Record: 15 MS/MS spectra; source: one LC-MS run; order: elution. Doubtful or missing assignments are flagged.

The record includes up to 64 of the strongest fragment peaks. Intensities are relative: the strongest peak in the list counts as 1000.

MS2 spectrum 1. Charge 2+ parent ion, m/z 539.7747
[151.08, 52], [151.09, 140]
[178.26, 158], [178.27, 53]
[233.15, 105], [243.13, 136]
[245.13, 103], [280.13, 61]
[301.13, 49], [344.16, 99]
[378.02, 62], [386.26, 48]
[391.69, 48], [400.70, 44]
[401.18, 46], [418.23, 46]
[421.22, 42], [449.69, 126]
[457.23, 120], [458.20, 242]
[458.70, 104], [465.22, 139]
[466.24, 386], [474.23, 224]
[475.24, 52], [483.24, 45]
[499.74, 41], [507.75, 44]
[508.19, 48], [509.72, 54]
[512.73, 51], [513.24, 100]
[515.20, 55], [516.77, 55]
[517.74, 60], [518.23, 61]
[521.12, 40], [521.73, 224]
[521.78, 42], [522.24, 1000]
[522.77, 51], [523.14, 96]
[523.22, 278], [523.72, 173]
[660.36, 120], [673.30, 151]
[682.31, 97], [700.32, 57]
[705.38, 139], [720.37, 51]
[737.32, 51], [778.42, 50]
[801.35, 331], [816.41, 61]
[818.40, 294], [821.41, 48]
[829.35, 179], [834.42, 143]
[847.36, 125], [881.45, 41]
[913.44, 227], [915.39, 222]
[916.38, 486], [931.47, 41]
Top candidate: FPESQTKEL (confidence 99%)
Molecular formula: C48H75N11O17 | Precursor mass error: +0.6 ppm | Intensity explained: 21%
Fragment ions: y2-H2O 243.13, b2 245.13, b8-H2O 2+ 465.22, y8 2+ 466.24, b8 2+ 474.23, y6 705.38, y7-H2O 816.41, b7 818.40, y7 834.42, y8 931.47
Looks chimeric with: M[+15.9949]PVNTNQNF [z=2] - y2 280.13, b3 344.16, b4 458.20, b6 673.30, y6 737.32, b7 801.35

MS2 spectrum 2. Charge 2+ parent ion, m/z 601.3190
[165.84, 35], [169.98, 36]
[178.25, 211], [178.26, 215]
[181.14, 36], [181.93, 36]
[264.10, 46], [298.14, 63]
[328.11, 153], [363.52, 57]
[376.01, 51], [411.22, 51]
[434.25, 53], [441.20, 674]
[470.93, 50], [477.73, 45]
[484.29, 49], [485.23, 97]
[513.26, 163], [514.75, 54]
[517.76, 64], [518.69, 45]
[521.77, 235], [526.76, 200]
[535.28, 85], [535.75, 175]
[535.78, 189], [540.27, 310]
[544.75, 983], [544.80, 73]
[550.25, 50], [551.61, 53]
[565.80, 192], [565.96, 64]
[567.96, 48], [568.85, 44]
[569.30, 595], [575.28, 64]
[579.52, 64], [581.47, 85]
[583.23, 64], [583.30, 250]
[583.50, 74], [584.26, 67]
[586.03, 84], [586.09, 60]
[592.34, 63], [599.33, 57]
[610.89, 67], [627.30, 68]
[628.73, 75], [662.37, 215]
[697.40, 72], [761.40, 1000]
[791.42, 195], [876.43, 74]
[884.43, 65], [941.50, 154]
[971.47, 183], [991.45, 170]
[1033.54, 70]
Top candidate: APELESKESVL (confidence 99%)
Molecular formula: C52H88N12O20 | Precursor mass error: -0.3 ppm | Intensity explained: 18%
Fragment ions: b3 298.14, b4 411.22, b10-H2O 2+ 526.76, b5 540.27, y10 2+ 565.80, b6 627.30, y6 662.37, y7 791.42, b8 884.43, b9 971.47, y9 1033.54
Looks chimeric with: LPDDPRQM[+15.9949]TL [z=2] - b4 441.20, y6 761.40, y7 876.43, y8 991.45

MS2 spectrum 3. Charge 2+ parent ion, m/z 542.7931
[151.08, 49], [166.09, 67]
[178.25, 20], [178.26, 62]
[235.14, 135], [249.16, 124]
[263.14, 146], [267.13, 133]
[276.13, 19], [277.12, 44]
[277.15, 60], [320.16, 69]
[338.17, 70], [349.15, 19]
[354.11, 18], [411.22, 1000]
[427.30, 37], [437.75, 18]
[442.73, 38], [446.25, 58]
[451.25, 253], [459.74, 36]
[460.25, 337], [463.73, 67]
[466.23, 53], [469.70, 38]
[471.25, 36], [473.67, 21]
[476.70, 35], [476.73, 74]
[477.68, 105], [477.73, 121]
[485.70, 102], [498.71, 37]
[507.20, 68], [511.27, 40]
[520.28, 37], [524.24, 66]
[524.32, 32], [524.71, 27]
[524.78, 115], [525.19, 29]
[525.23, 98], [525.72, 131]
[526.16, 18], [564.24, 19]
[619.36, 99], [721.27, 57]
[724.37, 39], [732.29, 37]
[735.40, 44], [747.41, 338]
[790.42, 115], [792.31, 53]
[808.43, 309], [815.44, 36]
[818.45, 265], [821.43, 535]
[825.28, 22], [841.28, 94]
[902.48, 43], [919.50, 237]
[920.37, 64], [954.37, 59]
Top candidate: LYSRVQATF (confidence 99%)
Molecular formula: C50H77N13O14 | Precursor mass error: +0.3 ppm | Intensity explained: 39%
Fragment ions: y1 166.09, a2 249.16, y2 267.13, b2 277.15, y3-H2O 320.16, y3 338.17, b8-H2O 2+ 451.25, b8 2+ 460.25, y4 466.23, b4 520.28, b5 619.36, b6 747.41, y7-H2O 790.42, y7 808.43, b7 818.45, b8-NH3 902.48, b8 919.50

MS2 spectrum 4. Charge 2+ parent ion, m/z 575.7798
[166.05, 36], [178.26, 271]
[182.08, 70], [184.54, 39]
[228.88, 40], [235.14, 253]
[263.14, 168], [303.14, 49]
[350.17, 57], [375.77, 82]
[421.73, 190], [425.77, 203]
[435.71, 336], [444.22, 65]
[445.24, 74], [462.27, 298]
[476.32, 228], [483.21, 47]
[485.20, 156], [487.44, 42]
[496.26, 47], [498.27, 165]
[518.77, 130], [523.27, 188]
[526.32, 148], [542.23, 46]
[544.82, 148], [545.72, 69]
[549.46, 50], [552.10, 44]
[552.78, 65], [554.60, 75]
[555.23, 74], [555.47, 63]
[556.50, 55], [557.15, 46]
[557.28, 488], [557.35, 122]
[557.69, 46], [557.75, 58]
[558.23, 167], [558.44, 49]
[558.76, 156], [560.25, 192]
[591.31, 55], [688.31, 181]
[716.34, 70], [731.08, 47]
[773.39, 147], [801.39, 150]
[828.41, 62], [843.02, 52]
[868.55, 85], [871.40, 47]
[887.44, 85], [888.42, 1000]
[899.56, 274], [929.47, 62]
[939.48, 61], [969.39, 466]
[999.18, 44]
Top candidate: VYSLQEQHF (confidence 99%)
Molecular formula: C53H75N13O16 | Precursor mass error: -0.4 ppm | Intensity explained: 32%
Fragment ions: a2 235.14, b2 263.14, y2 303.14, b3 350.17, y7-H2O 2+ 435.71, b4-H2O 445.24, y4-H2O 542.23, y4 560.25, b5 591.31, y5 688.31, y6 801.39, y7-NH3 871.40, y7 888.42

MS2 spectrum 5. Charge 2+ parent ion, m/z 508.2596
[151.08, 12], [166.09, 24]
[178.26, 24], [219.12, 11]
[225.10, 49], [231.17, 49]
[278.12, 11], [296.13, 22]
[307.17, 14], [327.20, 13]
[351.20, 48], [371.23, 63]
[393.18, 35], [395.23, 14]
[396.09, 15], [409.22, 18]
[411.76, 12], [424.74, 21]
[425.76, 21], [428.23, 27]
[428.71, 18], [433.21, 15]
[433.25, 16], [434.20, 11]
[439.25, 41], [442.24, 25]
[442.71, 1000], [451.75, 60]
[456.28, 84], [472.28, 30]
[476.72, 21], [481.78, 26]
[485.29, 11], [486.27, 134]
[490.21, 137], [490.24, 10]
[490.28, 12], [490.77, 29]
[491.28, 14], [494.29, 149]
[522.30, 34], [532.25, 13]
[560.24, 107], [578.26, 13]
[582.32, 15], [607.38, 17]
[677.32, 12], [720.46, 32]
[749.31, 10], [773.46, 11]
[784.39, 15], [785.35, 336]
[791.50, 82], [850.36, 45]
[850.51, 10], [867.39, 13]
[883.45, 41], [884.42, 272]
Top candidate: IPM[+15.9949]SDPQVL (confidence 90%)
Molecular formula: C44H74N10O15S | Precursor mass error: -0.9 ppm | Intensity explained: 26%
Fragment ions: y2 231.17, y4-NH3 439.25, y4 456.28, b5 560.24, b7 785.35, b8-NH3 867.39, b8 884.42

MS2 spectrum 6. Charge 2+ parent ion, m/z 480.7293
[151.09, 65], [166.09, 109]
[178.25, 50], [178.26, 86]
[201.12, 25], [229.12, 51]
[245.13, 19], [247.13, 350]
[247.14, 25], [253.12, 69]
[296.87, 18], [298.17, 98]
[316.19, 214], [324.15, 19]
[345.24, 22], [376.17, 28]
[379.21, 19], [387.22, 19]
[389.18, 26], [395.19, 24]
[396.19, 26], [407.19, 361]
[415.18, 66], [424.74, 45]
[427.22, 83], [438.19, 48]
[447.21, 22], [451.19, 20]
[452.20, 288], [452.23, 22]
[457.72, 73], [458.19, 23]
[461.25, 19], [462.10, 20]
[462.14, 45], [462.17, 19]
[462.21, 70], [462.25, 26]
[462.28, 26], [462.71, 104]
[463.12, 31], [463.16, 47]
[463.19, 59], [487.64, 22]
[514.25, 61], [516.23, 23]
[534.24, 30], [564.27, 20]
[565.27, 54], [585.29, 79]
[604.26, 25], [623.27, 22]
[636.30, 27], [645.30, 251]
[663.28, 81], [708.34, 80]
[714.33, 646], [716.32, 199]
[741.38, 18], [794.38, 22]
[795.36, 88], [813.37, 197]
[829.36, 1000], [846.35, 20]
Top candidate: SPIESAEDL (confidence 99%)
Molecular formula: C40H65N9O18 | Precursor mass error: -0.7 ppm | Intensity explained: 44%
Fragment ions: y2-H2O 229.12, y2 247.13, b3 298.17, y3 376.17, b4 427.22, y4 447.21, b5 514.25, y5-H2O 516.23, y5 534.24, b6 585.29, y6 663.28, b7 714.33, b8 829.36

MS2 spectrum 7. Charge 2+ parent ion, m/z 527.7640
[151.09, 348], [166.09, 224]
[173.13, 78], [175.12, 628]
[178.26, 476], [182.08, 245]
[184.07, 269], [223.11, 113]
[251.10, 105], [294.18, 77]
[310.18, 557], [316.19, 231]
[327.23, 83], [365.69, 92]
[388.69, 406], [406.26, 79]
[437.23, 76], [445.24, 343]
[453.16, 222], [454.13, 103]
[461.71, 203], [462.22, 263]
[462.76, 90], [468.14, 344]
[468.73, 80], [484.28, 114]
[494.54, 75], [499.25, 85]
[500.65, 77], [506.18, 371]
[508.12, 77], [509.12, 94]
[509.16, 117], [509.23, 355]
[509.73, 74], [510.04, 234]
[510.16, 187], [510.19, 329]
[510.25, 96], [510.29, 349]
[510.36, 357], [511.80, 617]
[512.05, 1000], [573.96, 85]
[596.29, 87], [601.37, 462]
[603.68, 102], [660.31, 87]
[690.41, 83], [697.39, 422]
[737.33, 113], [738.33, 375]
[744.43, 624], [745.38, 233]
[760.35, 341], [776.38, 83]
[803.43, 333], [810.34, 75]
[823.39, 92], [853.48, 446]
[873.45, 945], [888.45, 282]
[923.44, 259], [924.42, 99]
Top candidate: APAGTTFVQY (confidence 90%)
Molecular formula: C49H71N11O15 | Precursor mass error: +0.3 ppm | Intensity explained: 12%
Fragment ions: b2-H2O 151.09, y1 182.08, b6 499.25, b8 745.38, b9 873.45

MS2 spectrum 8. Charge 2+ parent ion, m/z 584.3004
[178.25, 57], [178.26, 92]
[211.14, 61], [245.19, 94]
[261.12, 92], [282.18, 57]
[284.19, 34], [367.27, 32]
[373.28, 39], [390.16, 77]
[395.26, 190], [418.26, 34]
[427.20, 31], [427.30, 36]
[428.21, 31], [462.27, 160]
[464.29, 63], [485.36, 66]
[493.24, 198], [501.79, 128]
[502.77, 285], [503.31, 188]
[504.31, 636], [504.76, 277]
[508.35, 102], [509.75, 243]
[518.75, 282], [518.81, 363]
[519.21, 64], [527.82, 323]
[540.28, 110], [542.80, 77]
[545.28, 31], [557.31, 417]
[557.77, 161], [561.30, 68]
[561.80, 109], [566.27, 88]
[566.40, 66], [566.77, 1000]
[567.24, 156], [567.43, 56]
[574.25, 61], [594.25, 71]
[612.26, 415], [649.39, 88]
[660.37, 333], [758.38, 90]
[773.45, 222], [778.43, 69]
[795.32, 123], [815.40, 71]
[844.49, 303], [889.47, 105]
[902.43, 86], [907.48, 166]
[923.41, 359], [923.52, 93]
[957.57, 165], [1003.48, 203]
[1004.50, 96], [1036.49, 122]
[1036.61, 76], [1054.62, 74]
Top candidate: YPEEFEKLL (confidence 99%)
Molecular formula: C56H82N10O17 | Precursor mass error: +0.3 ppm | Intensity explained: 22%
Fragment ions: y2 245.19, b2 261.12, y3 373.28, b3 390.16, y8 2+ 502.77, b8-H2O 2+ 509.75, b8 2+ 518.75, b4 519.21, y5 649.39, y6 778.43, b6 795.32, y7-H2O 889.47, y7 907.48, b7 923.41, b8 1036.49
Looks chimeric with: QPFAIGGSGSTF [z=2] - b5 557.31, y7 612.26, b8 758.38, b9 815.40, b10 902.43, b11 1003.48

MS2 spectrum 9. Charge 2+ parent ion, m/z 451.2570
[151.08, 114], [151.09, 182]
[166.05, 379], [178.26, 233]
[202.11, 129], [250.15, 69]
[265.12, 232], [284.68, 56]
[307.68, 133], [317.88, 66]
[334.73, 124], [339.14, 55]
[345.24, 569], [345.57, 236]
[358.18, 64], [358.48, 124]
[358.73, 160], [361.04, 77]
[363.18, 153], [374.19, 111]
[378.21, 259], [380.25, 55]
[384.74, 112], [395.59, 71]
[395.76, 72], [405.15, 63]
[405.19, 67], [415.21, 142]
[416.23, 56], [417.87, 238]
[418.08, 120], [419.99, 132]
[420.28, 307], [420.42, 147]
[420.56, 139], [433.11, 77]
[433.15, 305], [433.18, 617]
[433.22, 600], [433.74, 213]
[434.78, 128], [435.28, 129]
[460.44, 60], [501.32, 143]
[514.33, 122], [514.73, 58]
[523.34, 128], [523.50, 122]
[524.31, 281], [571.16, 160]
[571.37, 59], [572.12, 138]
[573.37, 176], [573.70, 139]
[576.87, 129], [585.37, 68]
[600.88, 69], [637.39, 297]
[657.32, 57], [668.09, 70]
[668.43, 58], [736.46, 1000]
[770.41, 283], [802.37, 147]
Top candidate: IEPAILVM[+15.9949] (confidence 45%); LPALEIVM[+15.9949] (confidence 15%)
Fragment ions under the best match: y1 166.05, y2 265.12, y3 378.21, b5 524.31, b6 637.39, b7 736.46, y7-H2O 770.41

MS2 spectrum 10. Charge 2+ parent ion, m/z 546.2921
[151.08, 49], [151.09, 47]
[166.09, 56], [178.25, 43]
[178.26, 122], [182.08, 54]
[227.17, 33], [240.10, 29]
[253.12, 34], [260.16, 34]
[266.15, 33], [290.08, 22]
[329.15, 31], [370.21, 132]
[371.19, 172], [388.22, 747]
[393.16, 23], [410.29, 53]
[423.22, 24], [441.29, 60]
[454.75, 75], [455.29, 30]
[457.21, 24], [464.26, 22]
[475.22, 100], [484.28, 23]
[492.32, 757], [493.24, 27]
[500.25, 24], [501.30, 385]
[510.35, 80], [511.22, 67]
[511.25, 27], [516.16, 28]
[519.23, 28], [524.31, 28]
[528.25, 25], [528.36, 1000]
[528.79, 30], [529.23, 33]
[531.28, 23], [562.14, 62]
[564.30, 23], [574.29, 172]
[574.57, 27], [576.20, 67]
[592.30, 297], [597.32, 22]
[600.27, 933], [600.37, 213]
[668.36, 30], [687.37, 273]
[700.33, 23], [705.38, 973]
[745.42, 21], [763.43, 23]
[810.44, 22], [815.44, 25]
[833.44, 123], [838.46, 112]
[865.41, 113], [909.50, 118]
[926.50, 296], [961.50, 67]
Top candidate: ILPPAPSSYF (confidence 90%)
Molecular formula: C54H78N10O14 | Precursor mass error: -0.2 ppm | Intensity explained: 26%
Fragment ions: y1 166.09, b2 227.17, int PPA 266.15, y2 329.15, b5 492.32, y5 600.27, b8-H2O 745.42, b8 763.43, y8 865.41, b9 926.50
Looks chimeric with: EYSIVIQQL [z=2] - y2 260.16, y3 388.22, y4 501.30, b5 592.30, y5 600.37, b6 705.38, b7 833.44, b8 961.50

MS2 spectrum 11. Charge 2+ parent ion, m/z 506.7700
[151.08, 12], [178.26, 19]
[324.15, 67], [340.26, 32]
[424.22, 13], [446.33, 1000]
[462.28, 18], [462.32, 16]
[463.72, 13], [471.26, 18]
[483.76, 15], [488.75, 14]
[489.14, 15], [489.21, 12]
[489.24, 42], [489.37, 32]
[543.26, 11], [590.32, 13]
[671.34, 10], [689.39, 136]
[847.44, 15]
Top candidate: IYELAVASF (confidence 90%)
Molecular formula: C49H73N9O14 | Precursor mass error: -2.2 ppm | Intensity explained: 14%
Fragment ions: y3 324.15, b5 590.32, b6 689.39

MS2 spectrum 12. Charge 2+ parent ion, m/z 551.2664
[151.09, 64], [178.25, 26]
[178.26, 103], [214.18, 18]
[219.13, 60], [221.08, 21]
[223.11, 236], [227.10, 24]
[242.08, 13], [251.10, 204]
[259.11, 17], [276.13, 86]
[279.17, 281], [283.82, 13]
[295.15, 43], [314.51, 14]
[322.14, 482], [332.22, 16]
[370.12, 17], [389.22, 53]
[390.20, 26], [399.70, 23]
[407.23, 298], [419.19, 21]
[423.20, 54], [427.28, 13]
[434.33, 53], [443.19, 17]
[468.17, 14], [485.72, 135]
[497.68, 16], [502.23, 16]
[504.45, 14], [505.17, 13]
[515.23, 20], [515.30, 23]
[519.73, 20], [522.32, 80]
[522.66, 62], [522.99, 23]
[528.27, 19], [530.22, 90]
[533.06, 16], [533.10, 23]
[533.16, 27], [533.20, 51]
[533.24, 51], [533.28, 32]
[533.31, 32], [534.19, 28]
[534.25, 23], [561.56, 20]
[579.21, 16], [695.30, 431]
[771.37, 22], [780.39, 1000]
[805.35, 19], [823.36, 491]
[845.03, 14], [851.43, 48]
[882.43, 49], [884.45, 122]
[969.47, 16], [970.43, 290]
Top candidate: SYAPEFQFL (confidence 99%)
Molecular formula: C54H72N10O15 | Precursor mass error: +0.3 ppm | Intensity explained: 73%
Fragment ions: a2 223.11, int PE 227.10, b2 251.10, int FQ 276.13, y2 279.17, b3 322.14, y3-H2O 389.22, y3-NH3 390.20, y3 407.23, b4 419.19, int FQF 423.20, int PEFQ 502.23, b5-H2O 530.22, b6 695.30, y6 780.39, b7-H2O 805.35, b7 823.36, y7 851.43, b8 970.43

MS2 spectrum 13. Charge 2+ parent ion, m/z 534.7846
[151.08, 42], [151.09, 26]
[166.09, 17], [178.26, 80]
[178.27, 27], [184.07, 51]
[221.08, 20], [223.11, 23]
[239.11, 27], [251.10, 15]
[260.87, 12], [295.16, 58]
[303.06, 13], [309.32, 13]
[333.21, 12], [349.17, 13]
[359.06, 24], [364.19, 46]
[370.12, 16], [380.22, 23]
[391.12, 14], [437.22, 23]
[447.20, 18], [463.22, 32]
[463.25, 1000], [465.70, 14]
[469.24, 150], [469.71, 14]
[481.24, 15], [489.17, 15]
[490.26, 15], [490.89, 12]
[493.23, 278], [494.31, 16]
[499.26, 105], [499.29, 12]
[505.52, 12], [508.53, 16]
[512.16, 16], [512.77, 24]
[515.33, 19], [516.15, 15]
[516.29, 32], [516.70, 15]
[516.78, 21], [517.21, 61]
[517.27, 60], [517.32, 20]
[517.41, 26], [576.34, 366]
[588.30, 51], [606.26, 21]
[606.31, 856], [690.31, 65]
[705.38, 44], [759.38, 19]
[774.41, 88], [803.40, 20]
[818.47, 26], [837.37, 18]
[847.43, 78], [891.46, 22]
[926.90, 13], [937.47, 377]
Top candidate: SYIELPAYL (confidence 99%)
Molecular formula: C52H77N9O15 | Precursor mass error: +0.7 ppm | Intensity explained: 69%
Fragment ions: a2 223.11, b2 251.10, y2 295.16, b3 364.19, y4 463.25, b4 493.23, y5 576.34, b5-H2O 588.30, b5 606.31, y6 705.38, b7 774.41, y7 818.47, b8 937.47

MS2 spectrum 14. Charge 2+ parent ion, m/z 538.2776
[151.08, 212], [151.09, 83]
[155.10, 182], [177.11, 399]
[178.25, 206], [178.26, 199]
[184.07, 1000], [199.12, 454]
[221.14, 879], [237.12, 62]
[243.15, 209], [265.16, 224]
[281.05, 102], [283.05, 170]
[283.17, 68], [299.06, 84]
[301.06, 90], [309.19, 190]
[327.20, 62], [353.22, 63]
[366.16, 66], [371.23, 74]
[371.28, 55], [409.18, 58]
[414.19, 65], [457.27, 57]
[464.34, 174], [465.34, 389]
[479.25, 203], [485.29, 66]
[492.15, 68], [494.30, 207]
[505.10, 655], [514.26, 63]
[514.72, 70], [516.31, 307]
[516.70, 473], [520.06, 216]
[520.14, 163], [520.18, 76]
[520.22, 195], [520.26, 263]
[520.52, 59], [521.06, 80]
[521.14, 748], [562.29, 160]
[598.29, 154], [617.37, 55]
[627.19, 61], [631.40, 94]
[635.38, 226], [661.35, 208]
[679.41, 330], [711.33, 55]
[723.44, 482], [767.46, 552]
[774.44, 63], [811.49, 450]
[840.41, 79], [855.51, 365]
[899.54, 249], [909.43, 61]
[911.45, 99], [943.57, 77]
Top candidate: SYAYILEAF-[-0.9840] (confidence 60%)
Fragment ions: b5 598.29, b7 840.41, b8 911.45

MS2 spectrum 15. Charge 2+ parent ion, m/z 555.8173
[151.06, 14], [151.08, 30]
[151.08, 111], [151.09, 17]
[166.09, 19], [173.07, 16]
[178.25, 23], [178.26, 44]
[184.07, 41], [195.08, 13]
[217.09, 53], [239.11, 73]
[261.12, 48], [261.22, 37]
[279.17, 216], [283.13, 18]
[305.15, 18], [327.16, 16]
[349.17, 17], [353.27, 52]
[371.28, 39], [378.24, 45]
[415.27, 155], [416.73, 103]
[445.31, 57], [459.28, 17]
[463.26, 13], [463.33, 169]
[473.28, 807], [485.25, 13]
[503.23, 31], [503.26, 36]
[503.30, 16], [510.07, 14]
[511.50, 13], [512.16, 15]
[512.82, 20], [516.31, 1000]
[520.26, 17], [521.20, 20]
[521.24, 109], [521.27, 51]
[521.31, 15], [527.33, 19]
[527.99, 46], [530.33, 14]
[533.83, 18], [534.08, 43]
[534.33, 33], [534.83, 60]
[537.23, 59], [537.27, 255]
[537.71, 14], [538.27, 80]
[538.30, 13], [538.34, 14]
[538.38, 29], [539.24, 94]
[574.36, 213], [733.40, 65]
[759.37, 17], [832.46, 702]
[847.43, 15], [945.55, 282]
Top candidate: M[+15.9949]YIIPVVLF (confidence 99%)
Molecular formula: C56H87N9O12S | Precursor mass error: +0.5 ppm | Intensity explained: 45%
Fragment ions: y1 166.09, y2 279.17, y3 378.24, b4-CH4SO 473.28, b4 537.27, y5 574.36, b6 733.40, b7 832.46, b8 945.55

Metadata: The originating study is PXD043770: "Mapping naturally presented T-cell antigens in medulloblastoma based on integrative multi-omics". Species sampled: Homo sapiens. Tissue lysed in CHAPS buffer; HLA-I (W6/32) and HLA-II (Tü39/L243) immunoaffinity purification, TFA elution, ultrafiltration; some ZipTip C18 desalted, others direct injection; label-free DDA on Orbitrap Fusion Lumos. The sample: material: brain tumor tissue; clinical group: medulloblastoma; extract: HLA class I immunoprecipitation (W6/32). Peptides analyzed as is, no protease digest. The instrument in this experiment was Orbitrap Fusion Lumos; ions were fragmented by CID.